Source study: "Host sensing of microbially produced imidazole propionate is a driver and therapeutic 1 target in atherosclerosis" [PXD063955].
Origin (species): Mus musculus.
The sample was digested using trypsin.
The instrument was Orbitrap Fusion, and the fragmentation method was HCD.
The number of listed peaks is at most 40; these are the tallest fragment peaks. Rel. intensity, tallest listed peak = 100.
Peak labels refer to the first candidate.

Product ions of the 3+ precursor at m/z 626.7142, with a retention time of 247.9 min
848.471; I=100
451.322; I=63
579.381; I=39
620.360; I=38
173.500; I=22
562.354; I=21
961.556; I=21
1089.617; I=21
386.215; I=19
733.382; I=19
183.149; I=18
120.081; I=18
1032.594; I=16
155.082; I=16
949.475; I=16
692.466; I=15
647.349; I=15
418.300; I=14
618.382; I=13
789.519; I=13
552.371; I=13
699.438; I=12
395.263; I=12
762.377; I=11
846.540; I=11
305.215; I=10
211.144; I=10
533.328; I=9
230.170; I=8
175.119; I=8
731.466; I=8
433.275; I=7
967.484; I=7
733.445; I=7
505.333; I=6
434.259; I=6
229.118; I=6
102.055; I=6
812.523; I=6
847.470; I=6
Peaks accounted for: GP internal = 155.082; PL-CO internal = 183.149; PL internal = 211.144; DI internal = 229.118; whole tag = 305.215; y4^2 = 395.263; b1 = 418.300; y1 = 451.322; b2 = 505.333; y2-NH3 = 562.354; y2 = 579.381; b3 = 620.360; y3 = 692.466; b4 = 733.445; y4 = 789.519; y5 = 846.540; b5 = 848.471; b6 = 961.556; b7 = 1032.594; b8 = 1089.617
Assignment: [TMTpro]-LSDIDLAGPLQK[TMTpro], probability 99%
Modifications: a TMTpro tag on the N-terminus and a TMTpro tag on K12; Precursor mass error: +4.7 ppm; Explained intensity: 67%; Bonds covered: 11 of 11; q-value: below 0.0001; From protein: Condensin complex subunit 1 (Ncapd2, Q8K2Z4); Organism: Mus musculus; Precursor neutral mass: 1877.121 Da; Order taken from the database: none
Probably mixed in: [TMTpro]-AIELATTLDGSLTNR/3 at m/z 627.02, with y1 = 175.119; b3 = 618.382; y6 = 647.349; b4 = 731.466; y7 = 762.377